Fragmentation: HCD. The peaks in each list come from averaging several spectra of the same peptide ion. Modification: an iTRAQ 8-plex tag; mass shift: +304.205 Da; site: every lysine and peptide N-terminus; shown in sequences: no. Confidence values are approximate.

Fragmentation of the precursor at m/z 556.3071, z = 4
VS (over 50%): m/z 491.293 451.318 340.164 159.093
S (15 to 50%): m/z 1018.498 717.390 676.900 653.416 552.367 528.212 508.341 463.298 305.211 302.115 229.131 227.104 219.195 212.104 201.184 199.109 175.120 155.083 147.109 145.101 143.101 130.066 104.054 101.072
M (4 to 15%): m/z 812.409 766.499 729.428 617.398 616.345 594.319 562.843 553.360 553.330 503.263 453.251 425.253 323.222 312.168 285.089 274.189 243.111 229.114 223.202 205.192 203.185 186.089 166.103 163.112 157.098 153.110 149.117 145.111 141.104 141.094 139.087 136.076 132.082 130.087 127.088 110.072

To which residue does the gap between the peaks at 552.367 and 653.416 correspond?
A gap of 101.049 fits threonine (T), residue mass 101.048.

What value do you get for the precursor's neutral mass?
It comes to 2221.199 Da, via (m/z − 1.00728) × 4.

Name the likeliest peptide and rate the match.
1) WPEWDVPGGQLTTK - 0.99

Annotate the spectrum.
| m/z | ion |
|---|---|
| 451.318 | y1 |
| 552.367 | y2 |
| 653.416 | y3 |
| 766.499 | y4 |
| 553.330 | y8^2 |
| 491.293 | b1 |
| 717.390 | b3 |
| 1018.498 | b5 |
| 463.298 | a1 |
| 212.104 | PGG internal |
| 243.111 | GGQ internal |
| 340.164 | PGGQ internal |
| 453.251 | PGGQL internal |
| 528.212 | PEWD internal |
| 101.072 | imm. Q |
| 159.093 | imm. W |
| 305.211 | cleaved tag |
| 553.360 | y2 isotope |

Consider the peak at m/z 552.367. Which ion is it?
That's y2 at m/z 552.367, in other words the last 2 residues (TK), charge 1+.

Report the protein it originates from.
Glucose-1-phosphatase (agp, P19926), residues 61 to 74.

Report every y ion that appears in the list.
y1, y2, y3, y4 and y8.